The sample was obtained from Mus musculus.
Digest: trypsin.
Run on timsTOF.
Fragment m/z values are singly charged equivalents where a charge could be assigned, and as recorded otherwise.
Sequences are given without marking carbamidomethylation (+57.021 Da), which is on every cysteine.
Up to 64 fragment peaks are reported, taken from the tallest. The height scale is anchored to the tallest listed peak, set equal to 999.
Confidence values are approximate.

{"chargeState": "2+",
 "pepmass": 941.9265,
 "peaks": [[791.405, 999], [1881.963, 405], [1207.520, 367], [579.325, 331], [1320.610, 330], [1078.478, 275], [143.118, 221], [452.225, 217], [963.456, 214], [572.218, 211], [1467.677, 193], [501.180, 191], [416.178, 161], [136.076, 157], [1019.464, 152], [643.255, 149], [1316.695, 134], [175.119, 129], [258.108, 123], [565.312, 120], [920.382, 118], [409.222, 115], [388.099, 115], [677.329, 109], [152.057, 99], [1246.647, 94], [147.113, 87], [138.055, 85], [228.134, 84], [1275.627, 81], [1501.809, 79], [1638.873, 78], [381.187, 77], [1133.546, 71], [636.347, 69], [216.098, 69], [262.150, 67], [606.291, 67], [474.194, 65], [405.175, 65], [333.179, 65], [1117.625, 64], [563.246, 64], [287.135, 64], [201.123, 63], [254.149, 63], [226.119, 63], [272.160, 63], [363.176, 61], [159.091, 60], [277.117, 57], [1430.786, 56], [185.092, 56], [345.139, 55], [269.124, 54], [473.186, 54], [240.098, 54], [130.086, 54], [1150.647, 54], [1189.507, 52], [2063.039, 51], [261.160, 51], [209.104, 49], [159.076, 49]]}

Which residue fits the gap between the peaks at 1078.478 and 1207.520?
Observed 129.042, residue mass 129.043, matched to glutamate (E).

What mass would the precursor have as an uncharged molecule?
1881.838 Da = 2 × (m/z − 1.00728).

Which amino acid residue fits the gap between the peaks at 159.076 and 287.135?
Between the peaks lies a gap of 128.059, matching glutamine (Q), for which the residue mass is 128.059.

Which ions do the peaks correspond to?
159.076 = b2; 175.119 = y1; 216.098 = SQ internal; 240.098 = QE-18 internal; 258.108 = QE internal; 261.160 = FL internal; 262.150 = y2; 269.124 = b3-18; 277.117 = EF internal; 287.135 = b3; 345.139 = SQE internal; 405.175 = QEF internal; 409.222 = y3; 416.178 = b4; 563.246 = b5; 579.325 = y5; 677.329 = y6-17; 791.405 = y7; 963.456 = y9; 1078.478 = y10; 1189.507 = b11; 1207.520 = y11; 1320.610 = y12; 1467.677 = y13

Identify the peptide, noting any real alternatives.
{"ASQEFLEDGDPDGLFSR": "99%"}

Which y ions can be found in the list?
y1, y2, y3, y5, y7, y9, y10, y11, y12 and y13.

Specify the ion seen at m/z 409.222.
m/z 409.222: y3, the last 3 residues (FSR), charge 1+.

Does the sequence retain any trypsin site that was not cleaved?
The peptide contains none.

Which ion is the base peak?
m/z 791.405 = y7; the last 7 residues (PDGLFSR), charge 1+.